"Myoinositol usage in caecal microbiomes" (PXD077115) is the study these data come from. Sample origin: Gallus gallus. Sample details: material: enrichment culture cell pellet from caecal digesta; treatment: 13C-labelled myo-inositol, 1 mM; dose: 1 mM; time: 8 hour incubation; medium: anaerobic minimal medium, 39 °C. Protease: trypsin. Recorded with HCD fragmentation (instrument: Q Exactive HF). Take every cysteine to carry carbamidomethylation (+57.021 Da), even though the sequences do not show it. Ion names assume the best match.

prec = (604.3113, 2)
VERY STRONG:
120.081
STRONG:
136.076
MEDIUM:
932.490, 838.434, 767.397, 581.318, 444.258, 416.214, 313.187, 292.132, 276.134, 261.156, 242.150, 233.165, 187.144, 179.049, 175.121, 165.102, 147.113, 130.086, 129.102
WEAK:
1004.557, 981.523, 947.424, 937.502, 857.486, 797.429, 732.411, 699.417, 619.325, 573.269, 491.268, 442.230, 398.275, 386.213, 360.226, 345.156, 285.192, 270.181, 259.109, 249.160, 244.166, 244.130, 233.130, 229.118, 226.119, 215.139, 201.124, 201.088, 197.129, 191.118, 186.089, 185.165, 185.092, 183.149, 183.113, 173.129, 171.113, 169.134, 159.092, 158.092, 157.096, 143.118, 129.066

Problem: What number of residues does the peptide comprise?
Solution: The peptide is 10 residues long.

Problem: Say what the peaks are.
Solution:
- imm. F, 120.081
- y1-H2O, 129.102
- y1-NH3, 130.086
- y1, 147.113
- y2-NH3, 244.130
- b2-NH3, 259.109
- y2, 261.156
- b2, 276.134
- y3, 360.226
- int(QAEI), 442.230
- y4, 491.268
- y5, 619.325
- y6, 732.411
- y8, 932.490

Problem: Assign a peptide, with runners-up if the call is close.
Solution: FQAEIQMVNK
Confidence: very high, 99%

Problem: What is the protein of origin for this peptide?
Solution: Aspartate--tRNA ligase, cytoplasmic (RCJMB04_16g5, Q5ZJQ5), residues 323 to 332 (shared; other genes: 1).